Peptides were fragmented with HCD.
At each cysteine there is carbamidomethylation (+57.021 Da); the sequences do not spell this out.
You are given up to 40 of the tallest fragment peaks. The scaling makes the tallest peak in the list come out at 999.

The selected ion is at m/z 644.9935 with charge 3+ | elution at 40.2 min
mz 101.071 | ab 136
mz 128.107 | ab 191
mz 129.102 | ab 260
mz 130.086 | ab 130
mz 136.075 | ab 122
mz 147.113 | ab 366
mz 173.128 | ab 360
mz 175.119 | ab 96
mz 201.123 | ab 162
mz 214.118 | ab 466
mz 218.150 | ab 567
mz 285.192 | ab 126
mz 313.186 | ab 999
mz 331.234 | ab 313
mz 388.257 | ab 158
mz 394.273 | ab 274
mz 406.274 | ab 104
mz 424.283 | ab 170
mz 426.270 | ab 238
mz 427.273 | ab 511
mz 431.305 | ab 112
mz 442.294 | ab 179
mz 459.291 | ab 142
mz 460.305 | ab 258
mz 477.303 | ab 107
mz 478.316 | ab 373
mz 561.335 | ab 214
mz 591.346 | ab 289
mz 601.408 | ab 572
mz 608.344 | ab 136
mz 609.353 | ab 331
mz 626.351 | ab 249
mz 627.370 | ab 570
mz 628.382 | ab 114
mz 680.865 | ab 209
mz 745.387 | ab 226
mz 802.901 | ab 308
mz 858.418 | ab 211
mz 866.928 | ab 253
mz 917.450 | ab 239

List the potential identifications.
VTQDEGIRPSTTMEGLAK
Conf.: very high, 99%
Close rivals: -

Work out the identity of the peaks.
immonium Q 101.071
y(1)-H2O 129.102
y(1)-NH3 130.086
y(1) 147.113
a(2) 173.128
b(2) 201.123
y(2) 218.150
y(3) 331.234
y(4) 388.257
y(13) 2+ 680.865
y(14) 2+ 745.387
y(15) 2+ 802.901
b(16) 2+ 858.418
y(16) 2+ 866.928
y(17) 2+ 917.450

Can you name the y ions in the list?
y1, y2, y3, y4, y13, y14, y15, y16 and y17.

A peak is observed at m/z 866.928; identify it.
The identity of the m/z 866.928 peak is y(16) 2+: the last 16 residues (QDEGIRPSTTMEGLAK), charge 2+.

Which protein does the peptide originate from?
3-ketoacyl-CoA thiolase, peroxisomal (ACAA1, P09110), residues 242 to 259.

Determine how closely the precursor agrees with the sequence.
Expected m/z 644.9947; deviation -1.8 ppm.